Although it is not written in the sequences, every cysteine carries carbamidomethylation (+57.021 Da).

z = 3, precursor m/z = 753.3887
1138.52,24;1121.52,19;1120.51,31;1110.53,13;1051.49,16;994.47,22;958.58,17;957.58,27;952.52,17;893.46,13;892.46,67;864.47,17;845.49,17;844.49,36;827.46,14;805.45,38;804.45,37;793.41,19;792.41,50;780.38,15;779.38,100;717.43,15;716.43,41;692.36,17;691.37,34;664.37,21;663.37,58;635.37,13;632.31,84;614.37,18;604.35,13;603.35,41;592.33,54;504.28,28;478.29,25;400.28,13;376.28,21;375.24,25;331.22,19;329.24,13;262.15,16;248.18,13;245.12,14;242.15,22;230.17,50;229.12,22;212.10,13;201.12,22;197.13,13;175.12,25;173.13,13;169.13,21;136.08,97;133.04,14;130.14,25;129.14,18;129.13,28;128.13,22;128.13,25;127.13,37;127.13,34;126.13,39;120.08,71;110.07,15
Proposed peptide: EEFVRMSQLT[Phospho]LQKRKER - likely, 65% or EEFVRMS[Phospho]QLTLQKRKER - long shot, 35%
The peaks do not settle the modification site.
Fragment matches, taking the likeliest candidate:
mz,ion
120.08,imm. F
175.12,y1+
331.22,b5++
504.28,b8++
716.43,y5+
717.43,y5+ isotope
792.41,b6+
793.41,b6+ isotope
844.49,y6+
845.49,y6+ isotope
957.58,y7+
958.58,y7+ isotope
1120.51,b9+
1121.52,b9+ isotope
1138.52,y8+

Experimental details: Taxon: Mus musculus. MS2 resolution: low (0.5 m/z tolerance).